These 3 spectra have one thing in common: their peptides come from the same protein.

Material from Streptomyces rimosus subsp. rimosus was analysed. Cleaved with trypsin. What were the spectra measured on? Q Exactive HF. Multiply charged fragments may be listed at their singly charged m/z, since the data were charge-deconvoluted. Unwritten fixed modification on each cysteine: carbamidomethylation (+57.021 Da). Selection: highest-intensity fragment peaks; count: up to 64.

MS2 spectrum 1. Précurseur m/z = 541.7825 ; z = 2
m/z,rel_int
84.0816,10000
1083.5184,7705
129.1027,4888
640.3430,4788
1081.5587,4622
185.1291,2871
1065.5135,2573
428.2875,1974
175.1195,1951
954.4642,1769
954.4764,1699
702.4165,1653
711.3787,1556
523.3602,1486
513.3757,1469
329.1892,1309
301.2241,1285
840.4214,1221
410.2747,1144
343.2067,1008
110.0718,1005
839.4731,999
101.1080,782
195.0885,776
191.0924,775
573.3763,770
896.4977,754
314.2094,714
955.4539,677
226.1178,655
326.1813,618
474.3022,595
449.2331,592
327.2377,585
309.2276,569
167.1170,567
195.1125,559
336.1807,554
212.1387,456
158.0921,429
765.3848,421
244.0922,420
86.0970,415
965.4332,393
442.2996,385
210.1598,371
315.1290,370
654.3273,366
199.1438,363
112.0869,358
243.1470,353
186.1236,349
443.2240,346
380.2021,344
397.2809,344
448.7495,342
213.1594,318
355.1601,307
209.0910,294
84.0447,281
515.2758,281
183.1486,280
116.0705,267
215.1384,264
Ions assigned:
| m/z | ion |
|---|---|
| 175.1195 | y1 +R |
| 343.2067 | y3 +PA |
| 640.3430 | y6 +PAE |
| 711.3787 | y7 +A |
| 840.4214 | y8 +E |
| 954.4642 | y9 +N |
| 243.1470 | b2 +KN |
| 443.2240 | b4 +EA |
| 158.0921 | y1-NH3 |
| 326.1813 | y3-NH3 |
| 226.1178 | b2-NH3 |
| 355.1601 | b3-NH3 |
| 101.1080 | a1 |
| 315.1290 | int. NEA |
| 84.0447 | imm E-H2O |
| 84.0816 | imm K-NH3 |
| 112.0869 | imm R-NH3 |
Leading candidate: KNEAPAEPAR
Estimated probability: 0.99

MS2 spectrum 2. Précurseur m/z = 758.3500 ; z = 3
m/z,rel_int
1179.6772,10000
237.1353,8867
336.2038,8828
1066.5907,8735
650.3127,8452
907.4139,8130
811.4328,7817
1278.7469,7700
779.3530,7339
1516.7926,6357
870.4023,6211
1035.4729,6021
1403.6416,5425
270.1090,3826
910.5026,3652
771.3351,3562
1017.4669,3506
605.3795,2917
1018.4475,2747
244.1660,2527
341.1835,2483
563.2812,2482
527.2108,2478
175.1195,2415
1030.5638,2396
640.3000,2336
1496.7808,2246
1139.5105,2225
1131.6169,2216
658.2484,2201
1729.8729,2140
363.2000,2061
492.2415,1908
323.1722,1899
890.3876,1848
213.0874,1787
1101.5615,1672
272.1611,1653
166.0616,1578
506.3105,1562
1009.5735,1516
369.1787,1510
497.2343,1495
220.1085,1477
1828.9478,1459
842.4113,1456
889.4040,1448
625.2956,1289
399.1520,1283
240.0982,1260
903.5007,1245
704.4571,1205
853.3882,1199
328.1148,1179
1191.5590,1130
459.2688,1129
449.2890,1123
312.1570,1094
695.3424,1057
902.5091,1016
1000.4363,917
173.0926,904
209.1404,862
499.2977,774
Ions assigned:
| m/z | ion |
|---|---|
| 175.1195 | y1 +R |
| 363.2000 | y3 +TS |
| 492.2415 | y4 +E |
| 563.2812 | y5 +A |
| 650.3127 | y6 +S |
| 779.3530 | y7 +E |
| 907.4139 | y8 +Q |
| 1035.4729 | y9 +Q |
| 1191.5590 | y11 +GV |
| 1403.6416 | y13 +PD |
| 640.3000 | b6 |
| 771.3351 | b7 +M |
| 870.4023 | b8 +V |
| 1139.5105 | b11 +PDG |
| 889.4040 | y8-H2O |
| 890.3876 | y8-NH3 |
| 1017.4669 | y9-H2O |
| 1018.4475 | y9-NH3 |
| 853.3882 | b8-NH3 |
| 842.4113 | a8 |
| 270.1090 | int. PDG |
| 312.1570 | int. VPD |
| 328.1148 | int. PDD |
| 369.1787 | int. VPDG |
| 399.1520 | int. PDDA |
| 497.2343 | int. PDGVQ |
| 527.2108 | int. PDDAQ |
| 625.2956 | int. PDGVQQ |
| 658.2484 | int. PDDAQM |
Leading candidate: LPDDAQMVPDGVQQESAETSR
Estimated probability: 0.99

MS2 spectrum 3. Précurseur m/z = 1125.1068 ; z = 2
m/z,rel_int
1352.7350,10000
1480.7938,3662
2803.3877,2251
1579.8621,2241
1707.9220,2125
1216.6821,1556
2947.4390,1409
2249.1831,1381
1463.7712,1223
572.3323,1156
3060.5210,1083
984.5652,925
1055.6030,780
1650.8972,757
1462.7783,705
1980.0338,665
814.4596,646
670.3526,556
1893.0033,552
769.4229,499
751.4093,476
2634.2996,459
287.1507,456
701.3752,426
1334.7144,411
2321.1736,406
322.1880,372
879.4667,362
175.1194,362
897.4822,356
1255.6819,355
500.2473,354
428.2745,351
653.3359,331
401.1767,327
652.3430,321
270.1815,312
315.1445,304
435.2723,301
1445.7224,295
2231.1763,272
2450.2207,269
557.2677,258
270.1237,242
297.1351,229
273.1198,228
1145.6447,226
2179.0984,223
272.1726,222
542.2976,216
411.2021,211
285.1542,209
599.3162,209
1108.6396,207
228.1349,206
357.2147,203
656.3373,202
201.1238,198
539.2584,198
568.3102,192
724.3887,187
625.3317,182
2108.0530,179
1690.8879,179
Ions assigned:
| m/z | ion |
|---|---|
| 175.1194 | y1 +R |
| 322.1880 | y2 +F |
| 435.2723 | y3 +I |
| 572.3323 | y4 +H |
| 701.3752 | y5 +E |
| 814.4596 | y6 +L |
| 984.5652 | y8 +GI |
| 1055.6030 | y9 +A |
| 1255.6819 | y11 +EA |
| 1352.7350 | y12 +P |
| 1480.7938 | y13 +Q |
| 1579.8621 | y14 +V |
| 1650.8972 | y15 +A |
| 1707.9220 | y16 +G |
| 1893.0033 | y18 +GQ |
| 1980.0338 | y19 +S |
| 270.1815 | b3 +GVI |
| 357.2147 | b4 +S |
| 542.2976 | b6 +GQ |
| 599.3162 | b7 +G |
| 670.3526 | b8 +A |
| 769.4229 | b9 +V |
| 897.4822 | b10 +Q |
| 1334.7144 | y12-H2O |
| 1462.7783 | y13-H2O |
| 1463.7712 | y13-NH3 |
| 1690.8879 | y16-NH3 |
| 652.3430 | b8-H2O |
| 751.4093 | b9-H2O |
| 879.4667 | b10-H2O |
| 201.1238 | int. IS |
| 228.1349 | int. VQ |
| 273.1198 | int. SGQ |
Leading candidate: GVISGQGAVQPEAAGILEHIFR
Estimated probability: 0.99

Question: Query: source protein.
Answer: DUF3710 domain-containing protein (SRIMR7_09885, A0ABY3YWY0).

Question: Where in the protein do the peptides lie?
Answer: KNEAPAEPAR (7-16), GVISGQGAVQPEAAGILEHIFR (177-198), LPDDAQMVPDGVQQESAETSR (219-239).

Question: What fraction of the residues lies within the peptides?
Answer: The protein has 257 residues and they cover 53 of them (21%).